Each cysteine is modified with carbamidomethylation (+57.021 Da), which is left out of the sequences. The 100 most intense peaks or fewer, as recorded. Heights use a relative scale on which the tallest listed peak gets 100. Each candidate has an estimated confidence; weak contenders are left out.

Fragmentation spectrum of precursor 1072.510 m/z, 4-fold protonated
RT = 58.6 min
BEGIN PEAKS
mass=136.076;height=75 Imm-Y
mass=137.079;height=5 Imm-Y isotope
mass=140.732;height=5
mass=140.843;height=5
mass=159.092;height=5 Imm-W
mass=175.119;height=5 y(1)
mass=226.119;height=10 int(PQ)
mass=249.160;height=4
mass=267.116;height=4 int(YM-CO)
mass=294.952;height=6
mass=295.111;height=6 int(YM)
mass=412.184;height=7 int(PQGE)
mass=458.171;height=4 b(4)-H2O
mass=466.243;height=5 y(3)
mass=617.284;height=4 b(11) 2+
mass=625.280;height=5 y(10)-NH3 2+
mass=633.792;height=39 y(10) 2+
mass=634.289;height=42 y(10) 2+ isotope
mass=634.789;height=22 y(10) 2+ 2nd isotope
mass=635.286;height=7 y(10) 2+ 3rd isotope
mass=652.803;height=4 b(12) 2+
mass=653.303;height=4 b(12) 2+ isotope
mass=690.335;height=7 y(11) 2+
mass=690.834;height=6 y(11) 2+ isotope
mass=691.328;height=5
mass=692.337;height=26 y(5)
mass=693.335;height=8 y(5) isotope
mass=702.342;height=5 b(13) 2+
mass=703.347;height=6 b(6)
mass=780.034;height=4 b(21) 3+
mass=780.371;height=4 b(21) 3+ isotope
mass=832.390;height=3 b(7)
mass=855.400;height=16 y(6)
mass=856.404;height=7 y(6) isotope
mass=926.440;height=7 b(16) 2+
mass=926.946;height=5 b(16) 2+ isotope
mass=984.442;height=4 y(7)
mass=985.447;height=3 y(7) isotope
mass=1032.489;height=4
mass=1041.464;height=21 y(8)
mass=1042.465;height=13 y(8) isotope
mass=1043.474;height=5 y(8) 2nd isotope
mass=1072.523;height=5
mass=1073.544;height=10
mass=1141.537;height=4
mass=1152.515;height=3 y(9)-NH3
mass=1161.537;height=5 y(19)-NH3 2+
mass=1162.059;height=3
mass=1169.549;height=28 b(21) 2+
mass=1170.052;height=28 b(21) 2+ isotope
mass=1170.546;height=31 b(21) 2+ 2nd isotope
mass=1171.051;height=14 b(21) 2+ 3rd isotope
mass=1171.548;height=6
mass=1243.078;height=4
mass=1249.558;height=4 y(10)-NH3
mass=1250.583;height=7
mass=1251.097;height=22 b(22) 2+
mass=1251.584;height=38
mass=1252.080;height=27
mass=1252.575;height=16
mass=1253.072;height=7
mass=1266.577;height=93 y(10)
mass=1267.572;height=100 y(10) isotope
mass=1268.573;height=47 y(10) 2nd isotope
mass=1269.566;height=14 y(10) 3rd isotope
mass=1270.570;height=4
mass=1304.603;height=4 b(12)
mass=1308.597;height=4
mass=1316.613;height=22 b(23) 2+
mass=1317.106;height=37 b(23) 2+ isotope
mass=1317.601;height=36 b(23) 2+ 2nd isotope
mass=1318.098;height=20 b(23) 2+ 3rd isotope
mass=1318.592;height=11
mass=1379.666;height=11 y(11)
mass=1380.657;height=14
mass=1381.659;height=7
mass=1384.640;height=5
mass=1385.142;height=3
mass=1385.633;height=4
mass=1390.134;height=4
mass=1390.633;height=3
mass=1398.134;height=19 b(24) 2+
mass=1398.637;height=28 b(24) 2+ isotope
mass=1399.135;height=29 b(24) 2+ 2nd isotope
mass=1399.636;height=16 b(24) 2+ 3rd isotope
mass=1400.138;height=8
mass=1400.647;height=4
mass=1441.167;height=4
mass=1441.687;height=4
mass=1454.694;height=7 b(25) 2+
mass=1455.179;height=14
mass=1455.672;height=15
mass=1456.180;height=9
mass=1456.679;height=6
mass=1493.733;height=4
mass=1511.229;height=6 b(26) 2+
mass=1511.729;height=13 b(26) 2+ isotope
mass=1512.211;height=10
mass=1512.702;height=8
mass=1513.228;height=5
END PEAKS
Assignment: CN(deam)SIKVEGGTWAVYERPNFAGYMYILPQGEYPEYQR
Match confidence: 98%
PTMs: deamidation on N2; Monoisotopic mass: 4285.9878 Da; Share of listed intensity explained: 77%; Bond coverage: 18 of 35; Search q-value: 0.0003; Protein: Gamma-crystallin S (CRYGS, P22914); Residues: 37-72; Organism: Homo sapiens; Stretches of unproven order: C1-V6, G8-W11, Y14-R16, P17-G21, P27-Q28, P32-E33, Y34-Q35

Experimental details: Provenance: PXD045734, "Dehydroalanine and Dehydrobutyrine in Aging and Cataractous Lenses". Origin (species): Homo sapiens. Sample conditions: material: lens fiber cells; extract: urea-insoluble fraction; lens region: inner nucleus. The proteins had been digested by trypsin. MS/MS on Q Exactive, fragmentation by HCD.